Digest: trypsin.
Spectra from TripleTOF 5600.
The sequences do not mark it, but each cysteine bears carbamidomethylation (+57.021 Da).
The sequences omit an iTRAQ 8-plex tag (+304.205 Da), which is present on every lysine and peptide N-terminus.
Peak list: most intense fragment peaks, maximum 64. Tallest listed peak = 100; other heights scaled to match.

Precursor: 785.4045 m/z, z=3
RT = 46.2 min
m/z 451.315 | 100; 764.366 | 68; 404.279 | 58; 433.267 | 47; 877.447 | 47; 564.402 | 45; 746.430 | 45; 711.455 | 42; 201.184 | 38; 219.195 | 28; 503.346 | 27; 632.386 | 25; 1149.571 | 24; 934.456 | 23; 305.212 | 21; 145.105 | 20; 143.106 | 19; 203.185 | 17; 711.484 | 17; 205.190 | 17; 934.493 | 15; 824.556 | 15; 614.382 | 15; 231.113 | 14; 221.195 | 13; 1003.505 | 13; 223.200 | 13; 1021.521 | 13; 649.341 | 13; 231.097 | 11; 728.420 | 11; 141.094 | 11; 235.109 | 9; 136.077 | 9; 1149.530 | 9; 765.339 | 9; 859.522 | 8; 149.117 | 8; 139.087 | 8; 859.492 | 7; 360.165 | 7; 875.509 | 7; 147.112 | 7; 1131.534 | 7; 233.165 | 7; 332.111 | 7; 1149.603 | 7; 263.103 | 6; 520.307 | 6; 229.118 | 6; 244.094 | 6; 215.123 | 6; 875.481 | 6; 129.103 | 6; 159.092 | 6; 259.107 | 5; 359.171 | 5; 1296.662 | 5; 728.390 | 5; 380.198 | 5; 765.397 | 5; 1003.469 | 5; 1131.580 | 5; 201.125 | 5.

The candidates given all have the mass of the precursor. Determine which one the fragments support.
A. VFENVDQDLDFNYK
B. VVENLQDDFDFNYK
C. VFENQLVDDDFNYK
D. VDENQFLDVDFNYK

Option: B; peptide: VVENLQDDFDFNYK. Matched b and y ions stand at 5 for A, 8 for B, 5 for C and 5 for D.

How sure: 99%
Matched peaks: 451.32 (y1), 614.38 (y2), 728.42 (y3), 875.48 (y4), 404.28 (b1), 503.35 (b2), 632.39 (b3), 746.43 (b4), 136.08 (immonium Y), 305.21 (whole tag)